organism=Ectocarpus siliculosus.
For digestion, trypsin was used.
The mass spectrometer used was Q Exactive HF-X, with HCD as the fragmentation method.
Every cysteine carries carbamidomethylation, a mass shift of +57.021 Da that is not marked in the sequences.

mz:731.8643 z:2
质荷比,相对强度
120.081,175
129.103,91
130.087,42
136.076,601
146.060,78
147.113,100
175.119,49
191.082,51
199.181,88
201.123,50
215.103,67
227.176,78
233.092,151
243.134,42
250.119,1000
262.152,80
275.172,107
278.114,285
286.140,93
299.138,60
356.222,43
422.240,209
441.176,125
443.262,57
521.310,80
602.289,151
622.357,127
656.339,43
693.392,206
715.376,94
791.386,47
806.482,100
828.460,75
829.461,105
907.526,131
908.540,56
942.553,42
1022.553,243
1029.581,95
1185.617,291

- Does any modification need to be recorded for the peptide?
  No, nothing to report.

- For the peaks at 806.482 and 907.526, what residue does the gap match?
  That is a gap of 101.044, so it matches threonine (T) (residue mass 101.048).

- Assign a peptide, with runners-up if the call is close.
  NYYDTLATVFGAK
Confidence: firm, 99%

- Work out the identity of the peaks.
  Imm-F 120.081
y(1)-H2O+ 129.103
y(1)-NH3+ 130.087
Imm-Y 136.076
y(1)+ 147.113
y(2)-NH3+ 201.123
a(2)+ 250.119
y(3)+ 275.172
b(2)+ 278.114
y(4)+ 422.240
b(3)+ 441.176
y(5)+ 521.310
y(6)+ 622.357
y(7)+ 693.392
y(8)+ 806.482
y(9)+ 907.526
y(10)+ 1022.553
y(11)+ 1185.617

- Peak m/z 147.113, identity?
  The signal at m/z 147.113 is annotated y(1)+: the last residue (K), charge 1+.

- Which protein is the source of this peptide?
  ZNF598/HEL2 PAH domain-containing protein (Esi_0638_0005, D7G5E7), residues 961 to 973.

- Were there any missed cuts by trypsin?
  None were missed.

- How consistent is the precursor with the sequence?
  That is an error of 0.0 ppm, since the calculated m/z is 731.8643.